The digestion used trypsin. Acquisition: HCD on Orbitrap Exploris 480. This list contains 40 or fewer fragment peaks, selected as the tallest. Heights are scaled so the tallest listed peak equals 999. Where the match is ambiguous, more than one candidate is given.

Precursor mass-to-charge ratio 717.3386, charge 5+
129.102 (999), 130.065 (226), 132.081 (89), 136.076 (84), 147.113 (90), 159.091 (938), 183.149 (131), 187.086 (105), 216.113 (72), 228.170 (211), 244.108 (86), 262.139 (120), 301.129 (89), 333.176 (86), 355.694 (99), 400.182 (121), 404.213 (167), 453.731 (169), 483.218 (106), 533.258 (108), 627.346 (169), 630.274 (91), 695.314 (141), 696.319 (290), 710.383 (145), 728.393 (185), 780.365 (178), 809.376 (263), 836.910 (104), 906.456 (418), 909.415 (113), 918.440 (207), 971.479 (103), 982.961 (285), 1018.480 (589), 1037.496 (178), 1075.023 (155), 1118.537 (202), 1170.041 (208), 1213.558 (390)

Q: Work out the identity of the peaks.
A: y1 = 147.11 | y2 = 262.14 | y3 = 333.18 | y4 = 404.21 | y5 = 533.26 | y6 = 696.32 | y8 = 906.46 | y8^2+ = 453.73 | y9 = 1037.50 | y13^2+ = 780.37 | y14^2+ = 836.91 | y15^2+ = 918.44 | y16^2+ = 982.96 | y17^2+ = 1018.48 | y18^2+ = 1075.02 | y19^2+ = 1118.54 | y20^2+ = 1170.04 | y21^2+ = 1213.56 | y21^3+ = 809.38 | y24^3+ = 909.42 | b2 = 228.17 | b6 = 627.35 | b7 = 728.39 | b10 = 971.48 | y1-H2O = 129.10 | b7-H2O = 710.38 | b7-H2O^2+ = 355.69 | internal GW-CO = 216.11 | internal GW = 244.11 | internal GGW = 301.13 | internal PTSN = 400.18 | internal PTSNTE = 630.27 | immonium Y = 136.08 | immonium W = 159.09

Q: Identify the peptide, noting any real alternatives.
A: KVPTSNTEGGWSCSLAEYIRHNDMPIYEAADK
Estimated probability: 0.99
Other possibilities: none found

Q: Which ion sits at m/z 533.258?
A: At m/z 533.258: y5, corresponding to the last 5 residues (EAADK), charge 1+.

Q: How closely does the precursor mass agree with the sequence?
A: That is an error of +0.3 ppm, since the calculated m/z is 717.3384.